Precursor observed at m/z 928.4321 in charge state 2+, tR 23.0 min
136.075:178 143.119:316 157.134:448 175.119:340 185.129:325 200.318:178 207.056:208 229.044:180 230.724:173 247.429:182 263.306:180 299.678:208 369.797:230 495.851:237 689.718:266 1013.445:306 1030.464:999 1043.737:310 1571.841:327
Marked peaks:
175.119  y(1) +R
1030.464  y(8)
185.129  b(2) +AI
1013.445  y(8)-NH3
157.134  a(2)
136.075  imm Y
Candidate peptides:
  AIEFDHLTNYFTNDR: long shot, 30%
  ALEFDHLTNYFTNDR: long shot, 30%
The I/L forms fit the peaks equally well.

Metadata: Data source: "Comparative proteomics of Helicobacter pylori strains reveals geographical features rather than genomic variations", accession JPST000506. Sample details: organism: Helicobacter pylori. Enzyme: trypsin.